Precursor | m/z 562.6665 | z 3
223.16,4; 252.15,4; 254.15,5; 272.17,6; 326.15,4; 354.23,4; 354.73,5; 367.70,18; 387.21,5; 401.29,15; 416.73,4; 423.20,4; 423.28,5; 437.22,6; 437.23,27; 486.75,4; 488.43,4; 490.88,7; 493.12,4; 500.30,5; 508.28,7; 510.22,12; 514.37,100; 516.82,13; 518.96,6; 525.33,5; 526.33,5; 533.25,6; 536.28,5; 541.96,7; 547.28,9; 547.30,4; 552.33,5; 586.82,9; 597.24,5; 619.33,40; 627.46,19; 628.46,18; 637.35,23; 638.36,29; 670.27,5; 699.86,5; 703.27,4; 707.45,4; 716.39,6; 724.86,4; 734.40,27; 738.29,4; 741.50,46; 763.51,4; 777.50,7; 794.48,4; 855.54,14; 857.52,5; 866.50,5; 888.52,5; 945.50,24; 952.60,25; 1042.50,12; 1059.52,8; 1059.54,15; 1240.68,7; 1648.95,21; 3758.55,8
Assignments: 223.16: a2, 326.15: internal-PNN, 367.70: b6²⁺, 387.21: internal-WIS, 401.29: y3, 423.20: internal-PPNN, 437.23: b3, 514.37: y4, 516.82: y9-NH3²⁺, 525.33: y9²⁺, 536.28: internal-PPNNI, 586.82: b10²⁺, 619.33: b5-H2O, 627.46: y5, 637.35: b5, 716.39: b6-H2O, 734.40: b6, 741.50: y6, 855.54: y7, 945.50: b8, 952.60: y8, 1042.50: b9-NH3, 1059.54: b9
Best hit: LHWISPPNNILIIR (very strong)
PTMs: none
Explained intensity: 63%
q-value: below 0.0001
Precursor neutral mass: 1684.978 Da
Order not shown by the fragments: L1-W3, I4-S5, I12-R14

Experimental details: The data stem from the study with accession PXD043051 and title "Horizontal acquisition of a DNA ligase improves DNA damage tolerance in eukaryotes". The biological source of the sample is Adineta vaga. Sample conditions: material: whole animal soluble protein extract. The peptides result from digestion with trypsin. Mass spectrometer: timsTOF Pro.